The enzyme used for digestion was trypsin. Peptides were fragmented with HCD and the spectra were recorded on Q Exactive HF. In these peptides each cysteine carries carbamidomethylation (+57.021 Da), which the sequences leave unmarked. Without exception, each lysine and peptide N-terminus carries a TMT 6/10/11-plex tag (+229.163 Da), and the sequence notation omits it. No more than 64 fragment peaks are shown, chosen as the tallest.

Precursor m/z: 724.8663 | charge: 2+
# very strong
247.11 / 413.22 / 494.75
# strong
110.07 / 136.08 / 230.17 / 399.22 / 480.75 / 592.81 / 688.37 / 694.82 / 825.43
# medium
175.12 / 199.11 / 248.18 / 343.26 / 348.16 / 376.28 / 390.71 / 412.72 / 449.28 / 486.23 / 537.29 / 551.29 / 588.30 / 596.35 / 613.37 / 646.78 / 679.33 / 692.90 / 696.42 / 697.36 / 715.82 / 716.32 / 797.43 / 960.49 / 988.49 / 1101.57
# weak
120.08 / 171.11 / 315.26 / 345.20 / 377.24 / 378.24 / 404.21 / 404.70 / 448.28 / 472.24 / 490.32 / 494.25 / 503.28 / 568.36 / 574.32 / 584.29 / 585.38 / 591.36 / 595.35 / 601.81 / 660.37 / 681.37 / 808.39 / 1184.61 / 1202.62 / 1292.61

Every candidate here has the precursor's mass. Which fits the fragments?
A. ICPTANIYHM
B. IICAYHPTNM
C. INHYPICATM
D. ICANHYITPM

Which one? D, ICANHYITPM. Series b and y, matched ions: 2 for A, 1 for B, 1 for C and 14 for D.

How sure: high, 99%
Peaks accounted for:
H immonium 110.07
Y immonium 136.08
internal TP-CO 171.11
internal TP 199.11
intact tag 230.17
y2 247.11
a1 315.26
b1 343.26
y3 348.16
b5-H2O++ 404.21
b5-NH3++ 404.70
b5++ 413.22
b6-NH3++ 486.23
b6++ 494.75
b2 503.28
b7++ 551.29
b3 574.32
b8-H2O++ 592.81
b8++ 601.81
a4 660.37
b4 688.37
a5 797.43
b5-NH3 808.39
b5 825.43
a6 960.49
b6 988.49
b7 1101.57
b8-H2O 1184.61
b8 1202.62